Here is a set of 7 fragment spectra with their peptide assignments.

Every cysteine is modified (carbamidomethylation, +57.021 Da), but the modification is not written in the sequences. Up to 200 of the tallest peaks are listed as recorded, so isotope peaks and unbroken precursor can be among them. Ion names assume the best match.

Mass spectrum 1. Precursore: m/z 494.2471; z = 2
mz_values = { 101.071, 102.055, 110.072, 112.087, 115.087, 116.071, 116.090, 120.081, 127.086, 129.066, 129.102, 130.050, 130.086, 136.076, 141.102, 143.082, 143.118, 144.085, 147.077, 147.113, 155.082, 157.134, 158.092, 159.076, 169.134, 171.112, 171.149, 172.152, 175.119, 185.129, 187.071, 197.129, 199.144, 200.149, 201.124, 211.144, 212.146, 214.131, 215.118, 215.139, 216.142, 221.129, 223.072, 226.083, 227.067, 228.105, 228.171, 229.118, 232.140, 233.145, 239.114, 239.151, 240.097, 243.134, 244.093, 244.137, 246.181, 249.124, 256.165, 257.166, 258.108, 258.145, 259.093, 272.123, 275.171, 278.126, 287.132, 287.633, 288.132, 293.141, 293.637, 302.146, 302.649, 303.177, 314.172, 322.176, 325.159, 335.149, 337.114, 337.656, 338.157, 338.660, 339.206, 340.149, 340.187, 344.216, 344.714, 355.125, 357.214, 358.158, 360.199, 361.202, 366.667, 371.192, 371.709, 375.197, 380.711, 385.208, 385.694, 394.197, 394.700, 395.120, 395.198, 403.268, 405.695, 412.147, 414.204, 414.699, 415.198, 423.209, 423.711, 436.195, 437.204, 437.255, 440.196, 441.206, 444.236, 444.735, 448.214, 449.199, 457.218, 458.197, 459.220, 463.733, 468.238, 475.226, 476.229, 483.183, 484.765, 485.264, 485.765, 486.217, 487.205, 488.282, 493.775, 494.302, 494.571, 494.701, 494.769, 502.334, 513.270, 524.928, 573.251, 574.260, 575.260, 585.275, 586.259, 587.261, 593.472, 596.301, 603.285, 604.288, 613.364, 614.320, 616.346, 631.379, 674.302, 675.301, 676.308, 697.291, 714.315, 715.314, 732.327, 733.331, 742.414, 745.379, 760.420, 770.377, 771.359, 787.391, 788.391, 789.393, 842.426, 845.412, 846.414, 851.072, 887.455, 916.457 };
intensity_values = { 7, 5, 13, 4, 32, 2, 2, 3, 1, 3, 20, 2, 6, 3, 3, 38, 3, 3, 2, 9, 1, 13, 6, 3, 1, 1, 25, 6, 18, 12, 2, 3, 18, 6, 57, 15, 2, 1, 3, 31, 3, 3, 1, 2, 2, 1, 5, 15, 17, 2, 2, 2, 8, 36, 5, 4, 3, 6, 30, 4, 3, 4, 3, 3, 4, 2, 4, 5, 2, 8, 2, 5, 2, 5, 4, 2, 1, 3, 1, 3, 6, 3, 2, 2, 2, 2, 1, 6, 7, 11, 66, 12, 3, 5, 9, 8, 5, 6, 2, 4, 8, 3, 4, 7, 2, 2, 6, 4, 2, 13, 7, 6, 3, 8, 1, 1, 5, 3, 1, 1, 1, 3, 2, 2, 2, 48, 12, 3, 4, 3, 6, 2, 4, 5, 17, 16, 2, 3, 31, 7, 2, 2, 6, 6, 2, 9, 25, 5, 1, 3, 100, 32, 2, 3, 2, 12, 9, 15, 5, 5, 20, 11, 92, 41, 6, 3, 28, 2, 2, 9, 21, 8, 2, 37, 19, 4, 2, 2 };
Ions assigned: 175.119 [y1] | 232.140 [y2] | 303.177 [y3] | 360.199 [y4] | 475.226 [y5] | 603.285 [y6] | 302.146 [y6²⁺] | 732.327 [y7] | 366.667 [y7²⁺] | 845.412 [y8] | 423.209 [y8²⁺] | 916.457 [y9] | 143.082 [b2] | 256.165 [b3] | 385.208 [b4] | 513.270 [b5] | 158.092 [y1-NH3] | 214.131 [y2-H2O] | 457.218 [y5-H2O] | 458.197 [y5-NH3] | 585.275 [y6-H2O] | 586.259 [y6-NH3] | 293.141 [y6-H2O²⁺] | 714.315 [y7-H2O] | 358.158 [y7-NH3²⁺] | 414.204 [y8-H2O²⁺] | 414.699 [y8-NH3²⁺] | 115.087 [a2] | 228.171 [a3] | 357.214 [a4] | 129.066 [internal-GA] | 157.134 [internal-AL-CO] | 185.129 [internal-AL] | 215.139 [internal-LE-CO] | 240.097 [internal-EQ-H2O] | 243.134 [internal-LE] | 244.093 [internal-QD] | 258.108 [internal-EQ] | 314.172 [internal-ALE] | 371.192 [internal-LEQ] | 486.217 [internal-LEQD] | 101.071 [Q immonium] | 102.055 [E immonium] | 112.087 [R-NH3 immonium] | 116.090 [a2 iso1] | 144.085 [b2 iso1] | 216.142 [internal-LE-CO iso1] | 233.145 [y2 iso1] | 244.137 [internal-LE iso1] | 257.166 [b3 iso1] | 302.649 [y6²⁺ iso1] | 361.202 [y4 iso1] | 415.198 [y8-NH3²⁺ iso1] | 423.711 [y8²⁺ iso1] | 476.229 [y5 iso1] | 587.261 [y6-NH3 iso1] | 604.288 [y6 iso1] | 715.314 [y7-H2O iso1] | 733.331 [y7 iso1] | 846.414 [y8 iso1]
Proposed peptide: AALEQDGAGR, 99%
PTMs: none; Error: +1.5 ppm; Matched intensity: 58%; Cleavages seen: 9 of 9

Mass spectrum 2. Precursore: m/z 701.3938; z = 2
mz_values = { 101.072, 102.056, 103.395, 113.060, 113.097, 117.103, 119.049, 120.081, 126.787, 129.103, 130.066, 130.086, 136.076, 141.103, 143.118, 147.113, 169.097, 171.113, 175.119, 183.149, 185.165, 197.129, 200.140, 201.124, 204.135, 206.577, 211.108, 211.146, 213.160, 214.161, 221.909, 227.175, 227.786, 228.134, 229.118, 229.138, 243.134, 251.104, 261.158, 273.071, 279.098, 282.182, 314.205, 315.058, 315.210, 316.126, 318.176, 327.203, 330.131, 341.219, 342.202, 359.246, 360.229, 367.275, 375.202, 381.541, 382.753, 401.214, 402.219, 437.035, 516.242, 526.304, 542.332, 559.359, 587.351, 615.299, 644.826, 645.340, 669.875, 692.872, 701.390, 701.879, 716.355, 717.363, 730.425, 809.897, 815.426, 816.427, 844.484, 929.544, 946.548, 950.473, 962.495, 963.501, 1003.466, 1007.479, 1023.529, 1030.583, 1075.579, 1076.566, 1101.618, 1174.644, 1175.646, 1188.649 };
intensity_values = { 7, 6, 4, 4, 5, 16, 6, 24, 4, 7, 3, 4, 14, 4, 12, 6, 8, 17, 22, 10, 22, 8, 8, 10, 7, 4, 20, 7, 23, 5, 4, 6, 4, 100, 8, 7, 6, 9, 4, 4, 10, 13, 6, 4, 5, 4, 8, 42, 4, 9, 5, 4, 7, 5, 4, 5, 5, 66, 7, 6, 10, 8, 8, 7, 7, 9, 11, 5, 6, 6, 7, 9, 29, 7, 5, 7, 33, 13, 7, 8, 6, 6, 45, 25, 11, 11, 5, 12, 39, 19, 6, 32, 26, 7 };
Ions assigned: 175.119 [y1] | 401.214 [y3] | 516.242 [y4] | 716.355 [y6] | 815.426 [y7] | 962.495 [y8] | 1075.579 [y9] | 1174.644 [y10] | 228.134 [b2] | 327.203 [b3] | 587.351 [b5] | 211.108 [b2-NH3] | 200.140 [a2] | 559.359 [a5] | 692.872 [precursor-NH3²⁺] | 701.390 [precursor²⁺] | 185.165 [internal-VL-CO] | 201.124 [internal-VT] | 213.160 [internal-VL] | 261.158 [internal-LF] | 341.219 [internal-QVL] | 360.229 [internal-VLF] | 101.072 [Q immonium] | 102.056 [E immonium] | 120.081 [F immonium] | 214.161 [internal-VL iso1] | 229.138 [b2 iso1] | 402.219 [y3 iso1] | 717.363 [y6 iso1] | 816.427 [y7 iso1] | 963.501 [y8 iso1] | 1175.646 [y10 iso1]
Proposed peptide: VQVLFVTVDPER, 99%
PTMs: none; Error: +4.8 ppm; Matched intensity: 61%; Cleavages seen: 8 of 11

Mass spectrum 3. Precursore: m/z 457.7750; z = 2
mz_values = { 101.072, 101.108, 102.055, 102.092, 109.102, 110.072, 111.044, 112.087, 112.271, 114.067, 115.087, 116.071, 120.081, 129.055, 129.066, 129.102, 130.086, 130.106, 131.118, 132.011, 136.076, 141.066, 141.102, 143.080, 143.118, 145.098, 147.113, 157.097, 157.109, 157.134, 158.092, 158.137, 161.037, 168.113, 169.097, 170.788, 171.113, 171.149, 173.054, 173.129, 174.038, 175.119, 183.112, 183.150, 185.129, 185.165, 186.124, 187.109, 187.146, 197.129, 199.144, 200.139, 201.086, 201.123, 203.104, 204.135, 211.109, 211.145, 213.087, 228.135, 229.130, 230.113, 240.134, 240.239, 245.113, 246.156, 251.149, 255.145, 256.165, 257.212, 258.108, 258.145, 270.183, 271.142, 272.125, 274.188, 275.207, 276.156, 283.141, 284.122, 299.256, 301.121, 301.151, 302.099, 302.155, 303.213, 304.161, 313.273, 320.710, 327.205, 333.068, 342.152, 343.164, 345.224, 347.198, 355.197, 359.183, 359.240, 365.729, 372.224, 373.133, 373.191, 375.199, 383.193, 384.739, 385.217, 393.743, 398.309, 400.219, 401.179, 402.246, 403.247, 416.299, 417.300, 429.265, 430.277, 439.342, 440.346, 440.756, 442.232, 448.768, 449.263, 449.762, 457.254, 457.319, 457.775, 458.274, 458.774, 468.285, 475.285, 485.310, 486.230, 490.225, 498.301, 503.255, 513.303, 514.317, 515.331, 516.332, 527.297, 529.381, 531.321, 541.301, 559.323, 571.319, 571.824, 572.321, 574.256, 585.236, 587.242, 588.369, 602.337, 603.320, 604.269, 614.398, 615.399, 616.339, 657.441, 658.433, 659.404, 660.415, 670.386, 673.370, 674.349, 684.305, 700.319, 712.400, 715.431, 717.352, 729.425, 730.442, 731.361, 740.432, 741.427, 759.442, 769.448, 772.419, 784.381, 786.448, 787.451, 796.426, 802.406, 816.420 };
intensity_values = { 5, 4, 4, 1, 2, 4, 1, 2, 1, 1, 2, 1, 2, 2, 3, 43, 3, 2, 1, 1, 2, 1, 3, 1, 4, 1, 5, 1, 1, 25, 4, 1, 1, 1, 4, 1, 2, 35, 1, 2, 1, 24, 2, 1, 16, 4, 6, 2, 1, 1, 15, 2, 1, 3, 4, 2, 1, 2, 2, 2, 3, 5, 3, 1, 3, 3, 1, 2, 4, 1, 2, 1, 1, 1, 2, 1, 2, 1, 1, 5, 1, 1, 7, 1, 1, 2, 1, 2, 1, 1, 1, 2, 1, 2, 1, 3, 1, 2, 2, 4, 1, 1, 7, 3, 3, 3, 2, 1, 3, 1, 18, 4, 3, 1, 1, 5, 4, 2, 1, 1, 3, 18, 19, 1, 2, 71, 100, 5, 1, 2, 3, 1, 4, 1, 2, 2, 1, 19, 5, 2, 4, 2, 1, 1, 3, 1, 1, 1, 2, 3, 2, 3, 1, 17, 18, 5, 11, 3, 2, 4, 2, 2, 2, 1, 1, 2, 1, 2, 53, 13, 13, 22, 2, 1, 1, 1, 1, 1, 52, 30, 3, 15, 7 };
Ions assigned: 175.119 [y1] | 246.156 [y2] | 345.224 [y3] | 402.246 [y4] | 515.331 [y5] | 614.398 [y6] | 729.425 [y7] | 786.448 [y8] | 186.124 [b2] | 301.151 [b3] | 400.219 [b4] | 513.303 [b5] | 740.432 [b8] | 157.109 [y1-H2O] | 158.092 [y1-NH3] | 229.130 [y2-NH3] | 385.217 [y4-NH3] | 498.301 [y5-NH3] | 712.400 [y7-NH3] | 168.113 [b2-H2O] | 169.097 [b2-NH3] | 283.141 [b3-H2O] | 284.122 [b3-NH3] | 383.193 [b4-NH3] | 101.108 [a1] | 372.224 [a4] | 485.310 [a5] | 448.768 [precursor-H2O²⁺] | 449.263 [precursor-NH3²⁺] | 457.775 [precursor²⁺] | 228.135 [internal-GVA] | 270.183 [internal-VLG] | 272.125 [internal-GDV] | 112.087 [R-NH3 immonium] | 302.155 [b3 iso1] | 403.247 [y4 iso1] | 449.762 [precursor-NH3²⁺ iso1] | 516.332 [y5 iso1] | 615.399 [y6 iso1] | 787.451 [y8 iso1]
Proposed peptide: KGDVLGVAR, 99%
PTMs: none; Error: +1.0 ppm; Matched intensity: 37%; Cleavages seen: 8 of 8

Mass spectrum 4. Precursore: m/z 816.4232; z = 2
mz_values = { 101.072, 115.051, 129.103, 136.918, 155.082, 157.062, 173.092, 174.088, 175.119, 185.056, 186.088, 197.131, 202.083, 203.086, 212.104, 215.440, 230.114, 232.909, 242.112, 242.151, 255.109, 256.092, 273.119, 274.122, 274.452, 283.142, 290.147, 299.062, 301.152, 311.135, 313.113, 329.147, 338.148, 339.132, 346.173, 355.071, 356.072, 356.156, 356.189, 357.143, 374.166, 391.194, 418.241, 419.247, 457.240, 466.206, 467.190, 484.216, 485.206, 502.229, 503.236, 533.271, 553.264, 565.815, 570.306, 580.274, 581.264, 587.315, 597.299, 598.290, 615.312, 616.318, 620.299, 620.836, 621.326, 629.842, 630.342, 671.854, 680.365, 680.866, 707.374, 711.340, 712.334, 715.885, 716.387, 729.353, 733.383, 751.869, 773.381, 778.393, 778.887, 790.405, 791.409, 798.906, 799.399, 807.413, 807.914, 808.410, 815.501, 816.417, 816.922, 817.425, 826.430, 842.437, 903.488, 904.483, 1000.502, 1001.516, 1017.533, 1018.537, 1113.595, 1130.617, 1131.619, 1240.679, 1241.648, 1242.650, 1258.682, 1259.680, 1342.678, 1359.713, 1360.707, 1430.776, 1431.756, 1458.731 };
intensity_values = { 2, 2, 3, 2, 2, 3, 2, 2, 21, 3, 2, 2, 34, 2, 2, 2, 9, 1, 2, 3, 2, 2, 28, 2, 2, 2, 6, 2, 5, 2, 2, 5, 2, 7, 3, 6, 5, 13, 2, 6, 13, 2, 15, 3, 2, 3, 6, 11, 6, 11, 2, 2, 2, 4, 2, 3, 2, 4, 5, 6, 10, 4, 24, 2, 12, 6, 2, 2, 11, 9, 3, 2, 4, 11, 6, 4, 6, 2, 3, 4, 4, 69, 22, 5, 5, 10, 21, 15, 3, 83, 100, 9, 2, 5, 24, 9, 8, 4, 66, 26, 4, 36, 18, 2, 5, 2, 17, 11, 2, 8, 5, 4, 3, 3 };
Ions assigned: 175.119 [y1] | 290.147 [y2] | 418.241 [y3] | 533.271 [y4] | 620.299 [y5] | 733.383 [y6] | 790.405 [y7] | 903.488 [y8] | 1017.533 [y9] | 1130.617 [y10] | 565.815 [y10²⁺] | 1258.682 [y11] | 629.842 [y11²⁺] | 1359.713 [y12] | 680.365 [y12²⁺] | 1430.776 [y13] | 715.885 [y13²⁺] | 202.083 [b2] | 273.119 [b3] | 374.166 [b4] | 502.229 [b5] | 615.312 [b6] | 729.353 [b7] | 842.437 [b8] | 671.854 [b13²⁺] | 773.381 [y7-NH3] | 1000.502 [y9-NH3] | 1113.595 [y10-NH3] | 1240.679 [y11-H2O] | 1241.648 [y11-NH3] | 620.836 [y11-H2O²⁺] | 621.326 [y11-NH3²⁺] | 707.374 [y13-NH3²⁺] | 185.056 [b2-NH3] | 255.109 [b3-H2O] | 256.092 [b3-NH3] | 356.156 [b4-H2O] | 357.143 [b4-NH3] | 484.216 [b5-H2O] | 485.206 [b5-NH3] | 597.299 [b6-H2O] | 598.290 [b6-NH3] | 711.340 [b7-H2O] | 712.334 [b7-NH3] | 174.088 [a2] | 346.173 [a4] | 587.315 [a6] | 807.413 [precursor-H2O²⁺] | 807.914 [precursor-NH3²⁺] | 816.417 [precursor²⁺] | 155.082 [internal-AT-H2O] | 173.092 [internal-AT] | 186.088 [internal-NA] | 212.104 [internal-TQ-H2O] | 230.114 [internal-TQ] | 242.151 [internal-QI] | 283.142 [internal-ATQ-H2O] | 301.152 [internal-ATQ] | 457.240 [internal-TQIN] | 101.072 [Q immonium] | 203.086 [b2 iso1] | 274.122 [b3 iso1] | 419.247 [y3 iso1] | 503.236 [b5 iso1] | 616.318 [b6 iso1] | 630.342 [y11²⁺ iso1] | 680.866 [y12²⁺ iso1] | 716.387 [y13²⁺ iso1] | 791.409 [y7 iso1] | 808.410 [precursor-NH3²⁺ iso1] | 816.922 [precursor²⁺ iso1] | 817.425 [precursor²⁺ iso2] | 1018.537 [y9 iso1] | 1131.619 [y10 iso1] | 1242.650 [y11-NH3 iso1] | 1259.680 [y11 iso1] | 1360.707 [y12 iso1]
Proposed peptide: SNATQINIGISDKDR, 99%
PTMs: none; Error: +2.7 ppm; Matched intensity: 89%; Cleavages seen: 13 of 14

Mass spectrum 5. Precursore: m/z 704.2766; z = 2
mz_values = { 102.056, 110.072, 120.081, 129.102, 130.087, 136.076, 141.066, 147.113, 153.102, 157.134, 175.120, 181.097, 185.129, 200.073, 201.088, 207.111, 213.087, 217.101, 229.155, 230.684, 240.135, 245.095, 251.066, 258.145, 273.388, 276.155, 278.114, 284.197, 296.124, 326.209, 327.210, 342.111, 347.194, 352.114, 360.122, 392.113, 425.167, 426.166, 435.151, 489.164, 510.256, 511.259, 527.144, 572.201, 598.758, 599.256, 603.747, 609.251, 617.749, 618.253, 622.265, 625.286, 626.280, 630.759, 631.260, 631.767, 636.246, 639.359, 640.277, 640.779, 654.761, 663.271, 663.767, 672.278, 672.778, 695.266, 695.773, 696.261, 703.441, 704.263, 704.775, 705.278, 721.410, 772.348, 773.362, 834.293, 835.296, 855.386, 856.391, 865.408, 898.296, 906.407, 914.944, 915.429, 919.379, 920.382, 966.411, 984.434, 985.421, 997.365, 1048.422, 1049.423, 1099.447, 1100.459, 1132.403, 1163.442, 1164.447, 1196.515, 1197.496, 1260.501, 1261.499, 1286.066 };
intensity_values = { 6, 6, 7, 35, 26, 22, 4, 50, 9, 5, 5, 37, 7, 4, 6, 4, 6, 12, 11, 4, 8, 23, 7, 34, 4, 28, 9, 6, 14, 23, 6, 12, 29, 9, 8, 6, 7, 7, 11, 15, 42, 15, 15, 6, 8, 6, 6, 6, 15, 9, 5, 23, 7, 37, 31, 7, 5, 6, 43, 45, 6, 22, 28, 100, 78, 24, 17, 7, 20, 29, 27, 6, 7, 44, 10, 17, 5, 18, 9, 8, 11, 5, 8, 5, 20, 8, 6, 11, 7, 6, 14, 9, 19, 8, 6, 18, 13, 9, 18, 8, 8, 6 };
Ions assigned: 147.113 [y1] | 276.155 [y2] | 347.194 [y3] | 510.256 [y4] | 625.286 [y5] | 772.348 [y6] | 919.379 [y7] | 1048.422 [y8] | 1163.442 [y9] | 1260.501 [y10] | 630.759 [y10²⁺] | 245.095 [b2] | 360.122 [b3] | 489.164 [b4] | 898.296 [b7] | 1132.403 [b9] | 129.102 [y1-H2O] | 130.087 [y1-NH3] | 258.145 [y2-H2O] | 855.386 [y7-CH4SO] | 984.434 [y8-CH4SO] | 1196.515 [y10-CH4SO] | 598.758 [y10-CH4SO²⁺] | 181.097 [b2-CH4SO] | 296.124 [b3-CH4SO] | 342.111 [b3-H2O] | 425.167 [b4-CH4SO] | 572.201 [b5-CH4SO] | 834.293 [b7-CH4SO] | 997.365 [b8-CH4SO] | 217.101 [a2] | 672.278 [precursor-CH4SO²⁺] | 695.266 [precursor-H2O²⁺] | 201.088 [internal-AE] | 213.087 [internal-PD] | 392.113 [internal-DEM[+15.9949]] | 426.166 [internal-FDY] | 102.056 [E immonium] | 120.081 [F immonium] | 136.076 [Y immonium] | 511.259 [y4 iso1] | 599.256 [y10-CH4SO²⁺ iso1] | 631.260 [y10²⁺ iso1] | 631.767 [y10²⁺ iso2] | 672.778 [precursor-CH4SO²⁺ iso1] | 695.773 [precursor-H2O²⁺ iso1] | 835.296 [b7-CH4SO iso1] | 856.391 [y7-CH4SO iso1] | 920.382 [y7 iso1] | 1049.423 [y8 iso1] | 1164.447 [y9 iso1] | 1261.499 [y10 iso1]
Proposed peptide: M[+15.9949]PDEM[+15.9949]FDYAEK, 99%
PTMs: oxidation on M1 and oxidation on M5; Error: +1.2 ppm; Matched intensity: 65%; Cleavages seen: 10 of 10

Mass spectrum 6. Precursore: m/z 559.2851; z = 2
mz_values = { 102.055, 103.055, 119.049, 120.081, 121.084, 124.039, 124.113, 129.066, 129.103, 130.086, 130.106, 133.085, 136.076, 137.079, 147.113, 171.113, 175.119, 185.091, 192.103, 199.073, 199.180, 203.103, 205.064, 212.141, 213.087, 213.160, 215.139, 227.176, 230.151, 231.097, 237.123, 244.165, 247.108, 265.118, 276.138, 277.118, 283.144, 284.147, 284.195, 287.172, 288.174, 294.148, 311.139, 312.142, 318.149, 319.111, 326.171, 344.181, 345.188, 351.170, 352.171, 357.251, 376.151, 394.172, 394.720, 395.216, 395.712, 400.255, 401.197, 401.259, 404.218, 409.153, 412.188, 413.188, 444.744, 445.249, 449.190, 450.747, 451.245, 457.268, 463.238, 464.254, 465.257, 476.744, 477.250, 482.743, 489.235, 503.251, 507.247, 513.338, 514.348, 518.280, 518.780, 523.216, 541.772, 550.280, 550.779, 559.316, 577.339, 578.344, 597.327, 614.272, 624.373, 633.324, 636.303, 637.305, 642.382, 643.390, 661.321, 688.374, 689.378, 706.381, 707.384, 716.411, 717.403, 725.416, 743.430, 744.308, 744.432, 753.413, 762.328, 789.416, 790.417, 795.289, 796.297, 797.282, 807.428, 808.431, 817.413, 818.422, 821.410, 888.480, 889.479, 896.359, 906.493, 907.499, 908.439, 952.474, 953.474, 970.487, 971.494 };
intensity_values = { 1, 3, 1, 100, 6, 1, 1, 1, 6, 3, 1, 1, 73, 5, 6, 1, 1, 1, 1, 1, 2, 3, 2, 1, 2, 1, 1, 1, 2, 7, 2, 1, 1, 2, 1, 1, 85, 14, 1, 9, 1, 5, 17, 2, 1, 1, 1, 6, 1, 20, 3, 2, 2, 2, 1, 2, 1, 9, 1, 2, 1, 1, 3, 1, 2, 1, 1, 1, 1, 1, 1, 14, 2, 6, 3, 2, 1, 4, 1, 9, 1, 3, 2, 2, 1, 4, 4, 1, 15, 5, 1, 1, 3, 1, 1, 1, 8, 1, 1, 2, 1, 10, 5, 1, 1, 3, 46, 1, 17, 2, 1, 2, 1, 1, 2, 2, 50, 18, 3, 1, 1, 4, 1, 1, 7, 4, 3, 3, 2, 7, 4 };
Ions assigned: 147.113 [y1] | 294.148 [y2] | 351.170 [y3] | 464.254 [y4] | 577.339 [y5] | 706.381 [y6] | 807.428 [y7] | 404.218 [y7²⁺] | 970.487 [y8] | 311.139 [b2] | 412.188 [b3] | 129.103 [y1-H2O] | 130.086 [y1-NH3] | 230.151 [y2-CH4SO] | 276.138 [y2-H2O] | 287.172 [y3-CH4SO] | 400.255 [y4-CH4SO] | 513.338 [y5-CH4SO] | 642.382 [y6-CH4SO] | 688.374 [y6-H2O] | 743.430 [y7-CH4SO] | 789.416 [y7-H2O] | 395.216 [y7-H2O²⁺] | 906.493 [y8-CH4SO] | 952.474 [y8-H2O] | 476.744 [y8-H2O²⁺] | 394.172 [b3-H2O] | 523.216 [b4-H2O] | 636.303 [b5-H2O] | 283.144 [a2] | 550.280 [precursor-H2O²⁺] | 171.113 [internal-LG] | 199.180 [internal-LL-CO] | 203.103 [internal-TE-CO] | 205.064 [internal-GM[+15.9949]] | 213.087 [internal-TE-H2O] | 227.176 [internal-LL] | 231.097 [internal-TE] | 237.123 [internal-YT-CO] | 247.108 [internal-YT-H2O] | 265.118 [internal-YT] | 284.195 [internal-LLG] | 318.149 [internal-LGM[+15.9949]] | 326.171 [internal-TEL-H2O] | 344.181 [internal-TEL] | 457.268 [internal-TELL] | 507.247 [internal-YTEL] | 102.055 [E immonium] | 120.081 [F immonium] | 136.076 [Y immonium] | 121.084 [F immonium iso1] | 130.106 [y1-H2O iso1] | 137.079 [Y immonium iso1] | 284.147 [a2 iso1] | 288.174 [y3-CH4SO iso1] | 312.142 [b2 iso1] | 345.188 [internal-TEL iso1] | 352.171 [y3 iso1] | 401.259 [y4-CH4SO iso1] | 413.188 [b3 iso1] | 465.257 [y4 iso1] | 477.250 [y8-H2O²⁺ iso1] | 550.779 [precursor-H2O²⁺ iso1] | 578.344 [y5 iso1] | 643.390 [y6-CH4SO iso1] | 689.378 [y6-H2O iso1] | 707.384 [y6 iso1] | 744.432 [y7-CH4SO iso1] | 790.417 [y7-H2O iso1] | 808.431 [y7 iso1] | 907.499 [y8-CH4SO iso1] | 953.474 [y8-H2O iso1] | 971.494 [y8 iso1]
Proposed peptide: FYTELLGM[+15.9949]K, 99%
PTMs: oxidation on M8; Error: +2.8 ppm; Matched intensity: 89%; Cleavages seen: 8 of 8

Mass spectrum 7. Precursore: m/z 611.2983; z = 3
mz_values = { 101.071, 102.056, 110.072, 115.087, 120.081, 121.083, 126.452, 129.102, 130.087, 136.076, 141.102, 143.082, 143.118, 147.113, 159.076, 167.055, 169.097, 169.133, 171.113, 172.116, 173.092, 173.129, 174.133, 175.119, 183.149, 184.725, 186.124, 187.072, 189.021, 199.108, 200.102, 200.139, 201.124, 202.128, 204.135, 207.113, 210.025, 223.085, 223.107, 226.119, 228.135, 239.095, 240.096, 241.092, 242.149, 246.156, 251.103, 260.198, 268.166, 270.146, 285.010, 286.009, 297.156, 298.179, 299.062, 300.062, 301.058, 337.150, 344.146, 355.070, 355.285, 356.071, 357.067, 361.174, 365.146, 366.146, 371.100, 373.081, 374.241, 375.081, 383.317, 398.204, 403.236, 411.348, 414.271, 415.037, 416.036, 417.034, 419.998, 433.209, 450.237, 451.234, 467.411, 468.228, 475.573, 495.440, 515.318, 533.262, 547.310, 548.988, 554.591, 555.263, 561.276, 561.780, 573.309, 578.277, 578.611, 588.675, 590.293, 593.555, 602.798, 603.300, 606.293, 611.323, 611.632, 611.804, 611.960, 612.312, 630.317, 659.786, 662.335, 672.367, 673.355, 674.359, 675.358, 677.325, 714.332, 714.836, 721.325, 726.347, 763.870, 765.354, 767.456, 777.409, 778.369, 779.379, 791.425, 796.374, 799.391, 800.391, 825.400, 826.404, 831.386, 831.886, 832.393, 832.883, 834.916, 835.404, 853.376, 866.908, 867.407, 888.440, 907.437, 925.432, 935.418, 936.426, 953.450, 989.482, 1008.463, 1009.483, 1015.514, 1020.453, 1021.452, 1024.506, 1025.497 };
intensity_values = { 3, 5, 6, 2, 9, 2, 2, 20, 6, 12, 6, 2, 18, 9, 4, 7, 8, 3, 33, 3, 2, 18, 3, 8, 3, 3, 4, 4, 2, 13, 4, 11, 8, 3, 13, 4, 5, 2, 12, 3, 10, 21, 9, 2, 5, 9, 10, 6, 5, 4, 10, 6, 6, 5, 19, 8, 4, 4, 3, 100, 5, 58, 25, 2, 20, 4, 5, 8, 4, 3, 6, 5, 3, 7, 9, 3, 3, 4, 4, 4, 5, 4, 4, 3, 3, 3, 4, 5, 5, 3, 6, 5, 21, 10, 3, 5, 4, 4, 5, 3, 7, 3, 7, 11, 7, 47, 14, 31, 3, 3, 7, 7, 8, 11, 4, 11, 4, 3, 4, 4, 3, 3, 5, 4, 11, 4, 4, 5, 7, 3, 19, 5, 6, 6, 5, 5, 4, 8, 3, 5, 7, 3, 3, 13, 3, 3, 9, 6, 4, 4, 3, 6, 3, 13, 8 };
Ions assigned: 147.113 [y1] | 204.135 [y2] | 414.271 [y4] | 515.318 [y5] | 777.409 [y7] | 1015.514 [y9] | 714.332 [y12²⁺] | 831.386 [y14²⁺] | 866.908 [y15²⁺] | 578.277 [y15³⁺] | 171.113 [b2] | 242.149 [b3] | 129.102 [y1-H2O] | 130.087 [y1-NH3] | 186.124 [y2-H2O] | 799.391 [y14-CH4SO²⁺] | 936.426 [b8-H2O] | 143.118 [a2] | 101.071 [Q immonium] | 110.072 [H immonium] | 120.081 [F immonium] | 136.076 [Y immonium] | 121.083 [F immonium iso1] | 172.116 [b2 iso1] | 578.611 [y15³⁺ iso1] | 714.836 [y12²⁺ iso1] | 831.886 [y14²⁺ iso1] | 832.393 [y14²⁺ iso2] | 867.407 [y15²⁺ iso1]
Proposed peptide: VAAYM[+15.9949]HQHTFDTPIGK, 99%
PTMs: oxidation on M5; Error: +0.4 ppm; Matched intensity: 18%; Cleavages seen: 10 of 15

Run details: Species in the dataset: Homo sapiens and Burkholderia thailandensis. The study applies BONCAT labelling (azidonorleucine incorporated through an engineered methionyl-tRNA synthetase, then biotin click chemistry and streptavidin enrichment) to Burkholderia thailandensis. It profiles the bacterial proteome during infection of A549 human lung epithelial cells and compares it with bacterial monoculture in LB. Input lysates and enriched eluates were analysed, with three biological replicates per condition for the quantitative comparison. Enzymatic digestion was performed using trypsin. Acquired on Q Exactive.